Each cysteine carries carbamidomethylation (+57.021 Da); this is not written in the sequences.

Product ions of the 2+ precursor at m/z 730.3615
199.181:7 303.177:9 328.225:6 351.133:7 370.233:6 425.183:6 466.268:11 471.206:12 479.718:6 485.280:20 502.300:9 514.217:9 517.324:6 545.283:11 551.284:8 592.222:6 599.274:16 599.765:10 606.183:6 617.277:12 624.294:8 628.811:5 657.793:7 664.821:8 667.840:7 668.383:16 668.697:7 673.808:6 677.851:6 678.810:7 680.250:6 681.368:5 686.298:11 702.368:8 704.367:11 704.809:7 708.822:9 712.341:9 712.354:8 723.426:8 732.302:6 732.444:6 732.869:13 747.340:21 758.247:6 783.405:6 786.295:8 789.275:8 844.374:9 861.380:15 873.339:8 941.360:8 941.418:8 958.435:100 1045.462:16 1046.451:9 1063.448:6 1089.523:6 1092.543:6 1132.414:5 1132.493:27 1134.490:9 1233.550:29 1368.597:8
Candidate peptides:
#1 LLTSSPNSDNQQR: 99%
PTMs: none
Formula: C58H98N20O24
Explained intensity: 43%
Backbone bonds with an ion: 9 of 12
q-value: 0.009
Neutral mass: 1458.708 Da
Order not shown by the fragments: S8-D9, N10-Q11, Q12-R13
Marked peaks:
199.181 a2
303.177 y2
328.225 b3
471.206 y8-NH3^2
479.718 y8^2
545.283 y4
617.277 y11^2
664.821 y12-H2O^2
673.808 y12^2
747.340 y6
861.380 y7
941.418 y8-NH3
958.435 y8
1045.462 y9
1132.493 y10
1233.550 y11

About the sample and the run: In terms of species, the sample is from Adineta vaga. Conditions of this sample: material: whole animal soluble protein extract. The digestion used trypsin. Spectra were acquired on timsTOF Pro.